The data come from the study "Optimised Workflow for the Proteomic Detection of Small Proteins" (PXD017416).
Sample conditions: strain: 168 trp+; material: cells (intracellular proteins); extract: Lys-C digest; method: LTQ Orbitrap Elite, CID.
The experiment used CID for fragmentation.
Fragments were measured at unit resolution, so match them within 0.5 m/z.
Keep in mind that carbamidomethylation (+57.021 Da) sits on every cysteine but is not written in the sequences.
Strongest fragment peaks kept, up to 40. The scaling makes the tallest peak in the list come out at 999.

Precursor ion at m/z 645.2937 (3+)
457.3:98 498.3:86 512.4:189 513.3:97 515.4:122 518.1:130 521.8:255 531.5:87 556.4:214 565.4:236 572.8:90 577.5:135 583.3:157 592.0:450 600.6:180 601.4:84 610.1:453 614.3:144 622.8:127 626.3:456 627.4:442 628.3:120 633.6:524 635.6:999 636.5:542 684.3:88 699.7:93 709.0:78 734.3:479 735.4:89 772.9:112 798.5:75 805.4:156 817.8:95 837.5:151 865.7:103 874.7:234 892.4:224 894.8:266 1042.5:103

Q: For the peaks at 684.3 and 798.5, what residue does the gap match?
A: The gap equals 114.2 and corresponds to asparagine (N), which has a residue mass of 114.0.

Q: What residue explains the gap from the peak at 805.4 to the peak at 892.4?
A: Between the peaks lies a gap of 87.0, matching serine (S), for which the residue mass is 87.0.

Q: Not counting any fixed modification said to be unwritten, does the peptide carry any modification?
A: No, nothing to report.

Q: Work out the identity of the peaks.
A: 457.3 = b8^2 | 518.1 = y4 | 521.8 = b9^2 | 556.4 = b10-H2O^2 | 565.4 = b10^2 | 592.0 = b11-H2O^2 | 684.3 = b6 | 709.0 = b13^2 | 734.3 = y6 | 735.4 = y6+i | 772.9 = b14^2 | 798.5 = b7 | 805.4 = y7 | 817.8 = y14^2 | 837.5 = b15^2 | 874.7 = y15^2 | 892.4 = y8 | 894.8 = b16^2 | 1042.5 = b9

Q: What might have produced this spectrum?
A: ADIERVNDESASEQENK 99%

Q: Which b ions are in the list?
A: b6, b7, b8, b9, b10, b13, b14, b15 and b16.

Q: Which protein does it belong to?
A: UDP-N-acetylglucosamine 1-carboxyvinyltransferase 1 (murAA, P70965), residues 412 to 428.

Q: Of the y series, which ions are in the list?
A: y4, y6, y7, y8, y14 and y15.